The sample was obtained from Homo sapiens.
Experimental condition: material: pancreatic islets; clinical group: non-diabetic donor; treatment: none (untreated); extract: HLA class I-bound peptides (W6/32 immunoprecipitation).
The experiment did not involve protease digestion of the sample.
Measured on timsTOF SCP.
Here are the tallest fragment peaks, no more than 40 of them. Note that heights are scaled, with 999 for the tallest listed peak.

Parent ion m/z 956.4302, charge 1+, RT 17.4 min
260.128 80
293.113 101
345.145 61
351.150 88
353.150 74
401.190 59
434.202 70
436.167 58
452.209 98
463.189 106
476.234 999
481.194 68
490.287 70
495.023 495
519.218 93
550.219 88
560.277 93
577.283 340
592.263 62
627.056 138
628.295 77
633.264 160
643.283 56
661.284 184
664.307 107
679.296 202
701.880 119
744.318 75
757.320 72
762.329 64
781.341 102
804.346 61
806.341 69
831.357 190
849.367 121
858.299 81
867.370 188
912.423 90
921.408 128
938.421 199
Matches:
#1 YESTPTTSA (prob. 99%)
Calculated monoisotopic mass: 955.4135 Da | Intensity explained: 49% | Cleavages seen: 5 of 8 | Protein match: Ubiquitin-associated protein 2-like (UBAP2L, Q14157) | Location: 532-540 | Protein's organism: Homo sapiens | Precursor neutral mass: 955.423 Da
Interpreted peaks: 476.234: y5 | 577.283: y6 | 664.307: y7 | 293.113: b2 | 481.194: b4 | 679.296: b6 | 867.370: b8 | 260.128: y3-H2O | 463.189: b4-H2O | 661.284: b6-H2O | 762.329: b7-H2O | 849.367: b8-H2O | 938.421: p-H2O